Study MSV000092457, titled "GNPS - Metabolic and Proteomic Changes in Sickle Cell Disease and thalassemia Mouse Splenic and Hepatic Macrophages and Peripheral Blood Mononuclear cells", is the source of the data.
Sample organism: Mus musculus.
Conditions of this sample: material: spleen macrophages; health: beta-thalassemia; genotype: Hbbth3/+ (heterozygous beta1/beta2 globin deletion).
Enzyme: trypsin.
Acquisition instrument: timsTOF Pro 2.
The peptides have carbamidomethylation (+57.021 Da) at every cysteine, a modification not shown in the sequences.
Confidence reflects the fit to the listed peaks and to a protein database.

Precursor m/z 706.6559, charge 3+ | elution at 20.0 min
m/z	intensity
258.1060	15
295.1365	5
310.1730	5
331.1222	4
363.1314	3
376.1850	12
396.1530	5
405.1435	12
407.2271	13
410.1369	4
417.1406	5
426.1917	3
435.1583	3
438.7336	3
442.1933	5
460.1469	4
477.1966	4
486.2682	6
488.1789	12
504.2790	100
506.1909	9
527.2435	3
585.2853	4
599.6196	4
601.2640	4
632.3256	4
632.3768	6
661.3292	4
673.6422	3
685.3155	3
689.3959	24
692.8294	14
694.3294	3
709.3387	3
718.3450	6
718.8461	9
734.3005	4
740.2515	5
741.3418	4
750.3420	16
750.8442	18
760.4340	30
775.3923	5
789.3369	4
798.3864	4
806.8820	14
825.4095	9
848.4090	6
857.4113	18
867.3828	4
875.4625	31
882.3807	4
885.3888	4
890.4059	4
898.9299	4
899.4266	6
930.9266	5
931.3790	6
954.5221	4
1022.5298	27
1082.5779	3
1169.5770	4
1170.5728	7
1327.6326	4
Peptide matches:
  ADAM(ox)TLDGGTM(ox)FDAGKPPYK: 99%
Modified residues: oxidation on M4 and oxidation on M11
Formula: C91H140N22O32S2
Bond coverage: 15 of 19
Organism: Mus musculus
Residues the ladder does not order: A1-A3, G9-T10, Y19-K20
Peaks accounted for: [(258.1060, "b3"), (310.1730, "y2"), (331.1222, "int(DGGT)"), (363.1314, "int(GGTM(ox))"), (405.1435, "b4"), (407.2271, "y3"), (410.1369, "int(M(ox)FD)"), (442.1933, "b5-CH4SO"), (477.1966, "int(M(ox)TLD)"), (486.2682, "y4-H2O"), (488.1789, "b5-H2O"), (504.2790, "y4"), (506.1909, "b5"), (585.2853, "y10++"), (601.2640, "b6-H2O"), (632.3768, "y5"), (689.3959, "y6"), (692.8294, "y13++"), (718.3450, "y14-CH4SO++"), (718.8461, "y14-CH4SO++ iso1"), (734.3005, "b7"), (741.3418, "y14-H2O++"), (750.3420, "y14++"), (750.8442, "y14++ iso1"), (760.4340, "y7"), (806.8820, "y15++"), (825.4095, "y16-CH4SO++"), (848.4090, "y16-H2O++"), (857.4113, "y16++"), (875.4625, "y8"), (885.3888, "b10-CH4SO"), (898.9299, "y17-CH4SO++"), (899.4266, "y17-CH4SO++ iso1"), (930.9266, "y17++"), (931.3790, "b10-H2O"), (1022.5298, "y9"), (1169.5770, "y10"), (1327.6326, "y12")]